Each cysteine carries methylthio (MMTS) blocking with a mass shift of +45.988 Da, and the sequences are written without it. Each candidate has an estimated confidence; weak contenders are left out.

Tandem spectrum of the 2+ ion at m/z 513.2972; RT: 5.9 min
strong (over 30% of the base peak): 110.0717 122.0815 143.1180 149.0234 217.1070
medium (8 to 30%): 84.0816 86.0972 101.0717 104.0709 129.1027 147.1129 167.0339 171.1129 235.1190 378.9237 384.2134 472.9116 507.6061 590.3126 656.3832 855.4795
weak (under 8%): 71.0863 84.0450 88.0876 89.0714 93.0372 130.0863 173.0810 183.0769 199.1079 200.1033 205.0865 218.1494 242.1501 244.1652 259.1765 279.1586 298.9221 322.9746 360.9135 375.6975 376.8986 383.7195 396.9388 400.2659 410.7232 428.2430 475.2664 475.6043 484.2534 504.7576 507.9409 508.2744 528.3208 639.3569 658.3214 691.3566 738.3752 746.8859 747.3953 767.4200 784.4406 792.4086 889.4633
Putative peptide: GLAQQQRPK (very high)
PTMs: none; Precursor mass error: +2.0 ppm; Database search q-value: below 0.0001; Species: Homo sapiens; Measured neutral mass: 1024.580 Da
Fragment ions:
immonium Q-NH3	84.0450
immonium K-NH3	84.0816
immonium L/I	86.0972
immonium Q	101.0717
y1-H2O+	129.1027
y1-NH3+	130.0863
a2+	143.1180
y1+	147.1129
b2+	171.1129
b3+	242.1501
y2+	244.1652
y6-NH3++	384.2134
y3+	400.2659
y7++	428.2430
y4+	528.3208
y5-NH3+	639.3569
y5+	656.3832
y6-NH3+	767.4200
y6+	784.4406
y7+	855.4795

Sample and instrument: The biological material was derived from Homo sapiens. Sample conditions: material: nuclear extract of leukemia cells; extract: BRD4 immunopurification, on-bead digest. Protease for the digest: trypsin. The instrument was Q Exactive, and the fragmentation method was HCD.